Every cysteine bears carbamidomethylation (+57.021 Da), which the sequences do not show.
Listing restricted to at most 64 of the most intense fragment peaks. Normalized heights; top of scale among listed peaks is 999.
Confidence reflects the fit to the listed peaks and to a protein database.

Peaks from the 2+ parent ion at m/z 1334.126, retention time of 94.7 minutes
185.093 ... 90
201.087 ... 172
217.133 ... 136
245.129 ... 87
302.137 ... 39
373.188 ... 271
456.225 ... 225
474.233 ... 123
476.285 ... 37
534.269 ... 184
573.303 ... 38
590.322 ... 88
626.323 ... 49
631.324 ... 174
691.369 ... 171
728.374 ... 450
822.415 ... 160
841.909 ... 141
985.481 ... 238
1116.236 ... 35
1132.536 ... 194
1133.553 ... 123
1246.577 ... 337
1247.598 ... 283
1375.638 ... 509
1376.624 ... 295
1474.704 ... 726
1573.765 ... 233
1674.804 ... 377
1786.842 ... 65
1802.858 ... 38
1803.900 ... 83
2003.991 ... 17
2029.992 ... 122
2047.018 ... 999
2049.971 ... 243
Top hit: EAMSTTPFQTVVENFYMTNSITR - very high
Modified residues: none; Molecular formula: C116H179N29O39S2; Calculated mass: 2666.2356 Da; Bond coverage: 14 of 22; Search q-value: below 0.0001; Species: Arabidopsis thaliana
Ions assigned: 2047.018 = y17, 1474.704 = y12, 1375.638 = y11, 1674.804 = y14, 1246.577 = y10, 373.188 = PFQ internal, 985.481 = y8, 1573.765 = y13, 1132.536 = y9, 201.087 = b2, 691.369 = y6, 822.415 = y7, 217.133 = PF-CO internal, 474.233 = TPFQ internal, 2029.992 = y17-NH3, 590.322 = y5, 245.129 = PF internal, 1802.858 = y15, 573.303 = y5-NH3, 476.285 = y4

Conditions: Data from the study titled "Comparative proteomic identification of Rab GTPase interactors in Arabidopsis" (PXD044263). The specimen is from Arabidopsis thaliana. Sample conditions: strain: Col-0; material: roots; treatment: naphthyl acetic acid; dose: 5 µM; time: 3 days after treatment (17 days growth); medium: 0.3x Murashige and Skoog, 1% sucrose, liquid; extract: anti-GFP co-immunoprecipitation of crosslinked microsomes. Proteolysis: trypsin. The instrument used was Q Exactive.